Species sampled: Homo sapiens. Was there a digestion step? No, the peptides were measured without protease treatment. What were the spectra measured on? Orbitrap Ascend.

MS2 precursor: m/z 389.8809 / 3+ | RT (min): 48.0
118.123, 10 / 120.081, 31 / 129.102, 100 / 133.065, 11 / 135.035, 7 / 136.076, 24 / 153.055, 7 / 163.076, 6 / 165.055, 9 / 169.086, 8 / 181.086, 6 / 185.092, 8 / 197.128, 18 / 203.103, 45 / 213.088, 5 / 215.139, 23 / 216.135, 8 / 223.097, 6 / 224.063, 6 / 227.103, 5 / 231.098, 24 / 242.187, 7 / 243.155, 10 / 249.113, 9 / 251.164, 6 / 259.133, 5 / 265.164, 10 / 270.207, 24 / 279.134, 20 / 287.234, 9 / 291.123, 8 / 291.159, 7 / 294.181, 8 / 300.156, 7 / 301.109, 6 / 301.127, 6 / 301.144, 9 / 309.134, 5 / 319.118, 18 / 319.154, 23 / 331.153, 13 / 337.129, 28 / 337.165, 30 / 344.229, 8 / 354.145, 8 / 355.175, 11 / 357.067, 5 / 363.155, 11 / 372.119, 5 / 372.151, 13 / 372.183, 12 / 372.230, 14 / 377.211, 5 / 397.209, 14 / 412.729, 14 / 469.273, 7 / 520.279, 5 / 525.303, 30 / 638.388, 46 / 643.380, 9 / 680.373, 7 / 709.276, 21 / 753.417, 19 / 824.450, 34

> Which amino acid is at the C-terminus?
Residue: tyrosine (Y).

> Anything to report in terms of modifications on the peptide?
No reportable modification.

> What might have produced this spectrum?
TEIADIKSKY
Estimated probability: 99%
Not ruled out: nothing close

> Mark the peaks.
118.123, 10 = ? / 120.081, 31 = ? / 129.102, 100 = ? / 133.065, 11 = ? / 135.035, 7 = ? / 136.076, 24 = immonium Y / 153.055, 7 = ? / 163.076, 6 = ? / 165.055, 9 = ? / 169.086, 8 = ? / 181.086, 6 = ? / 185.092, 8 = ? / 197.128, 18 = ? / 203.103, 45 = a2 / 213.088, 5 = b2-H2O / 215.139, 23 = ? / 216.135, 8 = ? / 223.097, 6 = ? / 224.063, 6 = ? / 227.103, 5 = ? / 231.098, 24 = b2 / 242.187, 7 = ? / 243.155, 10 = ? / 249.113, 9 = ? / 251.164, 6 = ? / 259.133, 5 = ? / 265.164, 10 = ? / 270.207, 24 = ? / 279.134, 20 = ? / 287.234, 9 = ? / 291.123, 8 = ? / 291.159, 7 = ? / 294.181, 8 = ? / 300.156, 7 = IAD internal / 301.109, 6 = ? / 301.127, 6 = ? / 301.144, 9 = ? / 309.134, 5 = ? / 319.118, 18 = ? / 319.154, 23 = ? / 331.153, 13 = ? / 337.129, 28 = ? / 337.165, 30 = ? / 344.229, 8 = KSK internal / 354.145, 8 = ? / 355.175, 11 = ? / 357.067, 5 = ? / 363.155, 11 = ? / 372.119, 5 = ? / 372.151, 13 = ? / 372.183, 12 = ? / 372.230, 14 = ? / 377.211, 5 = y6++ / 397.209, 14 = y3 / 412.729, 14 = y7++ / 469.273, 7 = y8++ / 520.279, 5 = ? / 525.303, 30 = y4 / 638.388, 46 = y5 / 643.380, 9 = ? / 680.373, 7 = ? / 709.276, 21 = ? / 753.417, 19 = y6 / 824.450, 34 = y7

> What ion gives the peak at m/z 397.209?
The ion at m/z 397.209 is y3, corresponding to the last 3 residues (SKY), charge 1+.

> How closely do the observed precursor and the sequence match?
By calculation the m/z is 389.8800, which means an error of +2.2 ppm.

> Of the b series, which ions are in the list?
b2.